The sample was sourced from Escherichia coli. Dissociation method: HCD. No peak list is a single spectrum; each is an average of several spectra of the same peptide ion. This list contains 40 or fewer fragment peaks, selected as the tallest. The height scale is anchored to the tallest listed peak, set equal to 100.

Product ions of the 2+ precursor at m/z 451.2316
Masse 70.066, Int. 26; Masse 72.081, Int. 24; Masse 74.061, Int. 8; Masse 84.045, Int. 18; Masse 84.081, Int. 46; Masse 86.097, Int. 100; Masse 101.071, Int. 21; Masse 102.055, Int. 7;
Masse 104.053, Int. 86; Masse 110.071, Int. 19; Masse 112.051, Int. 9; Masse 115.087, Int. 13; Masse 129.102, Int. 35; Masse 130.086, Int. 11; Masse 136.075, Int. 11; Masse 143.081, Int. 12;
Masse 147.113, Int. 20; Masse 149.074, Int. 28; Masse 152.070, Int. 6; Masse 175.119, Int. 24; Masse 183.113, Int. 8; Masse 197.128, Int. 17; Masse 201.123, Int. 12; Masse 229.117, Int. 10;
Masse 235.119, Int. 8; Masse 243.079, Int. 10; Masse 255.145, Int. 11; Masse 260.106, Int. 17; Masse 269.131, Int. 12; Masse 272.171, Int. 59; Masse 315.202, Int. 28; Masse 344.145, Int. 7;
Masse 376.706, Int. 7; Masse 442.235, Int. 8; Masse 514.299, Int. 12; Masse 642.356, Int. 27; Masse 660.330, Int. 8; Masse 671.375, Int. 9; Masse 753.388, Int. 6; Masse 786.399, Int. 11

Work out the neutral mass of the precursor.
The m/z less the proton mass (1.00728), all multiplied by 2, is 900.449 Da.

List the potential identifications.
MQQLEPR
Posterior probability: 99%
Also possible: none in contention

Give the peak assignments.
* 86.097 = immonium L/I
* 104.053 = immonium M
* 272.171 = y2
* 642.356 = y5
* 70.066 = immonium P
* 175.119 = y1
* 101.071 = immonium Q
* 84.045 = immonium E-H2O
* 260.106 = b2
* 514.299 = y4
* 255.145 = y2-NH3
* 243.079 = b2-NH3
* 102.055 = immonium E
* 376.706 = y6-H2O++
* 753.388 = y6-NH3